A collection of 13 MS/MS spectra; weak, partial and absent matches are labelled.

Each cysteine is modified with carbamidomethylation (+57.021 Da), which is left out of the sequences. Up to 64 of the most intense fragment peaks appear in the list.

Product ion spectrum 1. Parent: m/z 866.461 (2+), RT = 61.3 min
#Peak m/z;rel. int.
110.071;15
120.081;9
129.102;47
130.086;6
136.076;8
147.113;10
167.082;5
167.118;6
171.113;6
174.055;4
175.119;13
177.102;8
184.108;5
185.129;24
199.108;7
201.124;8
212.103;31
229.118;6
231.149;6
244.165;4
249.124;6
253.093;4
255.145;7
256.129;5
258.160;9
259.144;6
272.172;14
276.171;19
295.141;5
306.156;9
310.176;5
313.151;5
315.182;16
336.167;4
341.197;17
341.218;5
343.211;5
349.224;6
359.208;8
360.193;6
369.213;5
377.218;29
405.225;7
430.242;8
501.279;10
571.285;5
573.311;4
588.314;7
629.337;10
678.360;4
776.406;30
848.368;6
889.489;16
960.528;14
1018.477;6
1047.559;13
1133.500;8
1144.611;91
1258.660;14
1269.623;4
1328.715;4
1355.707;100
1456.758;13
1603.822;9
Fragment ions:
ion	m/z
imm F	120.081
internal TP-CO	171.113
y_1	175.119
internal PN-CO	184.108
internal AI	185.129
internal TP	199.108
internal PN	212.103
internal FT	249.124
y_2-NH3	255.145
internal PSA	256.129
b_2-H2O	258.160
b_2-NH3	259.144
y_2	272.172
b_2	276.171
internal TPN-H2O	295.141
internal TPN	313.151
y_3	343.211
a_3	349.224
b_3-H2O	359.208
b_3-NH3	360.193
internal PSAI	369.213
b_3	377.218
y_4	430.242
y_5	501.279
b_5-NH3	571.285
b_5	588.314
y_6	629.337
y_13²⁺	678.360
y_7	776.406
y_8	889.489
y_9	960.528
y_10	1047.559
y_11	1144.611
y_12	1258.660
y_13	1355.707
y_14	1456.758
y_15	1603.822
Candidate peptides:
1. KFTPNPSAIFQASAPR | firm

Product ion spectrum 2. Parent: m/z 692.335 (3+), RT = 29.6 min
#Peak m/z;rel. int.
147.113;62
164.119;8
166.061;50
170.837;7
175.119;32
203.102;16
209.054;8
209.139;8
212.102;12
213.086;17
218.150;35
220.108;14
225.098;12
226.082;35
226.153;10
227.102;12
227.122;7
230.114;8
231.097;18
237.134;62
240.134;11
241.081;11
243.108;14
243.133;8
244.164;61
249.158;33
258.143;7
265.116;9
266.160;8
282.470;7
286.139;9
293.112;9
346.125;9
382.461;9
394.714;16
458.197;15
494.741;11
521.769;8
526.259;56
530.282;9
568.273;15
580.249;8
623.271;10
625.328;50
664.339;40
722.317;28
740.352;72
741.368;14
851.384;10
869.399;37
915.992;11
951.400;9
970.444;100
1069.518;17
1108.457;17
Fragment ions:
ion	m/z
y_1	175.119
b_2-H2O	226.082
internal TED	346.125
b_8-H2O²⁺	494.741
y_4	526.259
b_5-H2O	568.273
y_5	625.328
y_6	740.352
y_7-H2O	851.384
y_7	869.399
y_8	970.444
y_9	1069.518
Candidate peptides:
1. ENDKVKYEVTEDVYTSR | good

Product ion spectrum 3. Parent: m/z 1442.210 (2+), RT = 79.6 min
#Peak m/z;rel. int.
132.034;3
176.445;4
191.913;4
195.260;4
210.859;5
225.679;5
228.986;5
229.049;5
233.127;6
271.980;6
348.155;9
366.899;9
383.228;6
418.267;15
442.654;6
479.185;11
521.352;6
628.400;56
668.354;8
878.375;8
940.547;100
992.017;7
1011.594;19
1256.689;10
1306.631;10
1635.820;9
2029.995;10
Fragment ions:
ion	m/z
internal PYS	348.155
internal PITA	383.228
y_4	418.267
y_6	628.400
y_9	940.547
y_10	1011.594
y_13	1256.689
y_21	2029.995
Candidate peptides:
1. SALPYSSFSSDQGLGESSAAPSQPITAVK via the M+1 peak | tentative

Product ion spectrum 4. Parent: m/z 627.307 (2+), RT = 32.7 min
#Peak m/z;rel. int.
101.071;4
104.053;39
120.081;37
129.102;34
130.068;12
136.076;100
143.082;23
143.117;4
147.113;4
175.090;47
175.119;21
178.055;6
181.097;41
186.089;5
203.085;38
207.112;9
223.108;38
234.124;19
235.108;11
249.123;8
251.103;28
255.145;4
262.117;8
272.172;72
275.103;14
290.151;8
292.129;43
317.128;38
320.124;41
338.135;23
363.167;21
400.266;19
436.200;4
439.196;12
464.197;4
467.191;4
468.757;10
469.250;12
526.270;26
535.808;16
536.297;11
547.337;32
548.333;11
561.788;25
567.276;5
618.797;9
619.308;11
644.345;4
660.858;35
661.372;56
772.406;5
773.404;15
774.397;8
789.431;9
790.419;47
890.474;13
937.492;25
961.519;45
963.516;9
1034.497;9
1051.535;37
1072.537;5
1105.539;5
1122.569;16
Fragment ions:
ion	m/z
imm M	104.053
imm F	120.081
a_2	175.090
y_1	175.119
internal AN	186.089
b_2	203.085
internal NF-CO	234.124
y_2-NH3	255.145
internal NF	262.117
y_2	272.172
b_3	317.128
y_3	400.266
a_4	436.200
b_4	464.197
y_7²⁺	469.250
y_8²⁺	526.270
y_4	547.337
y_9²⁺	561.788
p-NH3²⁺	618.797
y_5-NH3	644.345
y_5	661.372
y_6-NH3	773.404
y_6	790.419
y_7	937.492
y_8-NH3	1034.497
y_8	1051.535
y_9-NH3	1105.539
y_9	1122.569
Candidate peptides:
1. MANFQ[Deamidated]NFKPR | good

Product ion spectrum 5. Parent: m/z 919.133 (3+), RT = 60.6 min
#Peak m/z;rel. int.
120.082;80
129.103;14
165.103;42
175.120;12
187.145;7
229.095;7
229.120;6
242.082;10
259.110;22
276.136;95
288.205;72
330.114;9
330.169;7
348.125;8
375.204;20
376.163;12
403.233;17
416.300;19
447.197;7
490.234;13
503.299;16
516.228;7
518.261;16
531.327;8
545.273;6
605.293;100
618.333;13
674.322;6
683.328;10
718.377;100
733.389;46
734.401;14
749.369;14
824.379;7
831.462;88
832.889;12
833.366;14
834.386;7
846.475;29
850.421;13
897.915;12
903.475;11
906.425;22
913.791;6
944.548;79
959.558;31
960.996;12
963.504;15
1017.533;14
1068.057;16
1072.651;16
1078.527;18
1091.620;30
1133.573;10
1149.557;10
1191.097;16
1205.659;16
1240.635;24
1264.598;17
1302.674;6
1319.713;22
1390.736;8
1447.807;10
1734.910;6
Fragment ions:
ion	m/z
imm F	120.082
y_1	175.120
internal NN	229.095
internal LD	229.120
internal FQ	276.136
y_2	288.205
internal DMT-H2O	330.114
internal TLD	330.169
internal DMT	348.125
internal FQV	375.204
internal NNF	376.163
y_3	403.233
internal VDMT	447.197
internal FQVD	490.234
b_4	503.299
y_4	518.261
y_5	605.293
b_5	618.333
b_12-H2O²⁺	674.322
b_12²⁺	683.328
y_6	718.377
b_6	749.369
b_15-NH3²⁺	824.379
y_7	831.462
b_15²⁺	832.889
b_7	850.421
b_16-NH3²⁺	897.915
b_16²⁺	906.425
y_8	944.548
b_8	963.504
b_9	1078.527
y_9	1091.620
y_10	1205.659
b_11	1264.598
y_11-NH3	1302.674
y_11	1319.713
y_12	1390.736
Candidate peptides:
1. KFQVDMTLDADTANNFLLISDDLR | firm

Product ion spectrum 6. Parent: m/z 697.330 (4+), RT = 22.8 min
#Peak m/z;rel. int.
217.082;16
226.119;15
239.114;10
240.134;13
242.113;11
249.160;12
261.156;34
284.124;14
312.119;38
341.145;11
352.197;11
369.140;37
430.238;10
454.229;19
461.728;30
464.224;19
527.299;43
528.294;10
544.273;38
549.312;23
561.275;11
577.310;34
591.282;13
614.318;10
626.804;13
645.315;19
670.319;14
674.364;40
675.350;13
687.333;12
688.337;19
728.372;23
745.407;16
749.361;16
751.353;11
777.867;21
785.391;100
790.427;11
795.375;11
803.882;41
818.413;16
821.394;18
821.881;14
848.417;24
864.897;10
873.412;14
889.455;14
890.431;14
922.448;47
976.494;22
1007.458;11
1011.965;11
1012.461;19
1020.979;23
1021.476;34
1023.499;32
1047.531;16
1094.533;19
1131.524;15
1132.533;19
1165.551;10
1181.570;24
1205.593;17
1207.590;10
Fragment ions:
ion	m/z
internal PSG	242.113
internal THL	352.197
y_4	430.238
y_10²⁺	461.728
internal PQTH	464.224
y_5	527.299
internal PPQTH	561.275
internal PQTHL	577.310
y_13²⁺	591.282
y_6	614.318
y_14²⁺	626.804
y_15²⁺	670.319
internal PPQTHL	674.364
y_8	728.372
b_7	745.407
y_17²⁺	749.361
y_18²⁺	777.867
y_9	785.391
y_19²⁺	821.394
y_20²⁺	864.897
b_20-NH3²⁺	873.412
y_10	922.448
y_24-H2O²⁺	1011.965
y_24-NH3²⁺	1012.461
y_24²⁺	1020.979
y_24²⁺ iso1	1021.476
y_11	1023.499
y_12	1094.533
y_13	1181.570
Candidate peptides:
1. APPQTHLPSGASSGTGSASATHGGGSPPGTR via the M+1 peak | fair
2. APPQ[Deamidated]THLPSGASSGTGSASATHGGGSPPGTR | speculative
The 1 Da shift has two readings: isotope or deamidation.

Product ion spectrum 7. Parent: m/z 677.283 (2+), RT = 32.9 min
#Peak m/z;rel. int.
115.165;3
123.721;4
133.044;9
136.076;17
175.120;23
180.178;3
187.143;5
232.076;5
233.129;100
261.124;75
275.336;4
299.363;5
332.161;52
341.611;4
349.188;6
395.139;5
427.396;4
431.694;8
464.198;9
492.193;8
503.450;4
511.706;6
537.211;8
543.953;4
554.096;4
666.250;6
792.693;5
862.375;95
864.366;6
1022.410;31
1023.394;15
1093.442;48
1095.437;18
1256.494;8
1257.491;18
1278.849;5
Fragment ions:
ion	m/z
imm C(cam)	133.044
imm Y	136.076
y_1	175.120
internal AC	232.076
a_2	233.129
b_2	261.124
b_3	332.161
internal YAC	395.139
y_7²⁺	431.694
a_4	464.198
b_4	492.193
y_8²⁺	511.706
y_4	537.211
y_5	666.250
y_7	862.375
y_8	1022.410
y_9	1093.442
Candidate peptides:
1. PYACPVESCDR | firm

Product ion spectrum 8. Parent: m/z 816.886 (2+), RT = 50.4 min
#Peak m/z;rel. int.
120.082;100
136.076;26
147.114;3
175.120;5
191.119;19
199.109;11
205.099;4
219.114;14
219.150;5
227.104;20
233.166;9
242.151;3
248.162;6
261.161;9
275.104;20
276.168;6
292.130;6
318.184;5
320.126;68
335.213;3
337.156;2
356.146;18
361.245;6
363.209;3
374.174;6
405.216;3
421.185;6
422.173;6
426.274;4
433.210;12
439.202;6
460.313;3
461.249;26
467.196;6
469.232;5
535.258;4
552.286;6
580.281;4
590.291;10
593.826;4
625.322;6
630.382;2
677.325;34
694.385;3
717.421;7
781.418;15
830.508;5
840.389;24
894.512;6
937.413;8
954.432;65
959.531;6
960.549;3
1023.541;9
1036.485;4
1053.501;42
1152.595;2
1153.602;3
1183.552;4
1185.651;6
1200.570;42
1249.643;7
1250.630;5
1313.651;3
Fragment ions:
ion	m/z
imm F	120.082
imm Y	136.076
y_1	175.120
internal GF	205.099
internal FI-CO	233.166
internal FI	261.161
y_2	276.168
a_3	292.130
internal GFI	318.184
b_3	320.126
a_4	405.216
b_4	433.210
y_4	461.249
a_5	552.286
b_5	580.281
y_5	590.291
y_6	677.325
y_7	840.389
y_8-NH3	937.413
y_8	954.432
y_9	1053.501
y_10-NH3	1183.552
y_10	1200.570
y_11	1313.651
Candidate peptides:
1. DGFIFVNYSEGQTR | firm

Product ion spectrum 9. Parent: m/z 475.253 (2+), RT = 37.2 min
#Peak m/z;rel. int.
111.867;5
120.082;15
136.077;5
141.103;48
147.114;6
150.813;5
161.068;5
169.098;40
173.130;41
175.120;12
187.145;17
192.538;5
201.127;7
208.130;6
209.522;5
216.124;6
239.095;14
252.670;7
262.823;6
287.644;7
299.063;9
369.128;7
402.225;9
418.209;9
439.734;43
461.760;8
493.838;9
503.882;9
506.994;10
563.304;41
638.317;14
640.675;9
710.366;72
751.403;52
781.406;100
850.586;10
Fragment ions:
ion	m/z
imm F	120.082
a_2	141.103
b_2	169.098
y_1	175.120
y_8²⁺	439.734
y_5	563.304
y_6	710.366
y_7	781.406
Candidate peptides:
1. APAFSMGIR | firm

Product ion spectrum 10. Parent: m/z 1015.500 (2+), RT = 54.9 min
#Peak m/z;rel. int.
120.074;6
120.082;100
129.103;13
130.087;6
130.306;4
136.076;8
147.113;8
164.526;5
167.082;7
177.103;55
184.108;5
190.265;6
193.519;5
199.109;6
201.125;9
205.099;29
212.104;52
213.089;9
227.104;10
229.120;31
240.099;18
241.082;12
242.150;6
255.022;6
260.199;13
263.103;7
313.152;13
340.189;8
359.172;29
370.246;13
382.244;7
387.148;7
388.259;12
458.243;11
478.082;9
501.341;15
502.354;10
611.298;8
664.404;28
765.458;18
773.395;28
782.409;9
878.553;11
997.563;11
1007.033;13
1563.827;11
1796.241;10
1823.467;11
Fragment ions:
ion	m/z
imm F	120.082
y_1-H2O	129.103
y_1-NH3	130.087
imm Y	136.076
y_1	147.113
a_2	177.103
internal PN-CO	184.108
internal N[Deamidated]L-CO	201.125
b_2	205.099
internal PN	212.104
internal DP	213.089
internal N[Deamidated]L	229.120
internal LQ	242.150
y_2	260.199
internal FD	263.103
internal PNT	313.152
y_3-H2O	370.246
y_3	388.259
y_4	501.341
y_5	664.404
y_6	765.458
y_13-H2O²⁺	773.395
y_13²⁺	782.409
y_7	878.553
y_13	1563.827
Candidate peptides:
1. GFFDPNTEEN[Deamidated]LTYLQLK | tentative
2. GFFDPN[Deamidated]TEENLTYLQLK | tentative
The peaks do not settle the modification site.

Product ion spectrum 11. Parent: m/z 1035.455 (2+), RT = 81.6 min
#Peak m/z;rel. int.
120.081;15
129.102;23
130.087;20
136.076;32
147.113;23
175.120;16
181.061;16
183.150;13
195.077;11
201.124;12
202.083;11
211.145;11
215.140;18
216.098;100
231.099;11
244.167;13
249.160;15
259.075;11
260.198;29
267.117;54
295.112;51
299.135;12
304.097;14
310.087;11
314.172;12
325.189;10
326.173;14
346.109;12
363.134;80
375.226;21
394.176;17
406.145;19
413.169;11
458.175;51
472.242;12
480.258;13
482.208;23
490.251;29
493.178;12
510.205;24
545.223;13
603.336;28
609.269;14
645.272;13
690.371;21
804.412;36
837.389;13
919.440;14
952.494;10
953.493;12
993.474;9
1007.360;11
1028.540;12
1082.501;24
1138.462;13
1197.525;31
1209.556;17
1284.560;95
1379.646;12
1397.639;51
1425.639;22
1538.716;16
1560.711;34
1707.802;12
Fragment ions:
ion	m/z
imm F	120.081
y_1-H2O	129.102
y_1-NH3	130.087
imm Y	136.076
y_1	147.113
internal LS	201.124
internal NS	202.083
b_2	216.098
y_2	260.198
internal M[Oxidation]F-CO	267.117
internal M[Oxidation]F	295.112
b_3-CH4SO	299.135
b_3-NH3	346.109
b_3	363.134
y_3	375.226
internal M[Oxidation]FY	458.175
y_4-H2O	472.242
a_4	482.208
y_4	490.251
b_4-NH3	493.178
b_4	510.205
y_5	603.336
b_5-CH4SO	609.269
y_6	690.371
y_7	804.412
y_8	919.440
y_9	1082.501
y_10	1197.525
y_11	1284.560
y_12-H2O	1379.646
y_12	1397.639
y_13	1560.711
Candidate peptides:
1. SQM[Oxidation]FYLSDYDNSLDDLK | firm

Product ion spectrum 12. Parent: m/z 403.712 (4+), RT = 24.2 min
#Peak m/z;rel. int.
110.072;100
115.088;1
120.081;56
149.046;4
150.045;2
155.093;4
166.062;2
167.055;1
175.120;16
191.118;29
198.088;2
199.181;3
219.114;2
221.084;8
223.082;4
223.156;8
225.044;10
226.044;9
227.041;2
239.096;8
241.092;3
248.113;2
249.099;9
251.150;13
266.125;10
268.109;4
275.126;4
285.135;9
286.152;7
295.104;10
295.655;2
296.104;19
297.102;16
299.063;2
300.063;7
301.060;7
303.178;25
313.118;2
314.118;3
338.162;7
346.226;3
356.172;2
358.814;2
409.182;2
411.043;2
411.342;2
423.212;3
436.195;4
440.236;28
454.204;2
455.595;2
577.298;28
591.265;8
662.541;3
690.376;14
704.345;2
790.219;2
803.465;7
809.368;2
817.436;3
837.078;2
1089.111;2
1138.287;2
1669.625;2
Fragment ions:
ion	m/z
imm H	110.072
imm F	120.081
y_1	175.120
a_2	191.118
b_2	219.114
internal HL-CO	223.156
internal HL	251.150
internal HQ	266.125
internal HH	275.126
internal FH	285.135
y_2-NH3	286.152
y_2	303.178
b_3-H2O	338.162
b_3	356.172
y_3-NH3	423.212
y_3	440.236
internal HQST	454.204
y_4	577.298
y_5	690.376
y_6	803.465
b_7	809.368
Candidate peptides:
1. AFHQSTHLIHHQR | firm

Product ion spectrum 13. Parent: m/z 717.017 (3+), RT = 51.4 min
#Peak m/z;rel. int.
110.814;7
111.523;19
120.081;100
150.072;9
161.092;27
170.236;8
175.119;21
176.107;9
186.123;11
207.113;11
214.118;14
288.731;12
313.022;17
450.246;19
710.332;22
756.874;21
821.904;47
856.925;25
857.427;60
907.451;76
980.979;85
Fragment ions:
ion	m/z
imm F	120.081
a_2	161.092
y_1	175.119
y_3	450.246
y_5	710.332
y_11²⁺	756.874
y_13²⁺	856.925
y_14²⁺	907.451
y_15²⁺	980.979
Candidate peptides:
1. TSFTAEQLYRLEMEFQR | good

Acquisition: Species sampled: Homo sapiens. Enzyme: trypsin. Fragment ions were generated by HCD.